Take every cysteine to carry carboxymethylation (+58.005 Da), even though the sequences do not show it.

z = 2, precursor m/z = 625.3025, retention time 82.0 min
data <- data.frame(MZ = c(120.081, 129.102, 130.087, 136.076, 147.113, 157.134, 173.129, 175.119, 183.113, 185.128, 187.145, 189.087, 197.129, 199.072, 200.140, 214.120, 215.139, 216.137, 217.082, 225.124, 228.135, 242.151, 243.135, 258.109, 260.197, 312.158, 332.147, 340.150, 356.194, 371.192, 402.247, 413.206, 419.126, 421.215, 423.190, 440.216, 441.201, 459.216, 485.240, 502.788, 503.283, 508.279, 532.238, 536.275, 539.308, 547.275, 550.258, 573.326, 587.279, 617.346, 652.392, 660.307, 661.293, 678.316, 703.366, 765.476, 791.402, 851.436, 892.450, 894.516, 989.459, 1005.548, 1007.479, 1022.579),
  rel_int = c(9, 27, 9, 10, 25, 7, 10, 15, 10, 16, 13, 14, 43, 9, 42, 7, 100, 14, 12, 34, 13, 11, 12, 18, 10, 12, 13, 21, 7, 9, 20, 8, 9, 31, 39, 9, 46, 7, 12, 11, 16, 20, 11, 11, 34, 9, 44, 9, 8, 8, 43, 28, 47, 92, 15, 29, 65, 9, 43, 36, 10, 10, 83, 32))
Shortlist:
1) ELDTIQECIK, 99%
Mods: only the fixed ones
Molecular formula: C52H88N12O21S
Theoretical neutral mass: 1248.5908 Da
Precursor error: -0.3 ppm
Explained intensity: 56%
Bonds covered: 8 of 9
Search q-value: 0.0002
Protein: Uveal autoantigen with coiled-coil domains and ankyrin repeats (UACA, Q9BZF9)
Location: 973-982
Organism: Homo sapiens
Precursor neutral mass: 1248.590 Da
Order not shown by the fragments: E1-L2
Annotated peaks: 129.10 -> y1-H2O, 130.09 -> y1-NH3, 147.11 -> y1, 189.09 -> int DT-CO, 199.07 -> int DT-H2O, 215.14 -> a2, 217.08 -> int DT, 225.12 -> b2-H2O, 242.15 -> int IQ, 243.14 -> b2, 258.11 -> int QE, 260.20 -> y2, 340.15 -> b3-H2O, 371.19 -> int IQE, 419.13 -> int QEC, 421.22 -> y3, 441.20 -> b4-H2O, 459.22 -> b4, 550.26 -> y4, 660.31 -> y5-H2O, 661.29 -> y5-NH3, 678.32 -> y5, 791.40 -> y6, 892.45 -> y7, 989.46 -> y8-H2O, 1007.48 -> y8
Likely co-fragmented peptide: NLQEILHGAVR [z=2] - 175.12 -> y1, 228.14 -> b2, 356.19 -> b3, 402.25 -> y4, 485.24 -> b4, 539.31 -> y5, 652.39 -> y6, 765.48 -> y7, 894.52 -> y8, 1022.58 -> y9

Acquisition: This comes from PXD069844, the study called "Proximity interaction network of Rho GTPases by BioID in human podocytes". This sample is of Homo sapiens origin. Recorded for this sample: material: immortalized podocytes, streptavidin pulldown; treatment: BioID bait Rac1; genotype: nucleotide-free mutant. Protease: trypsin. Instrument | Orbitrap Fusion.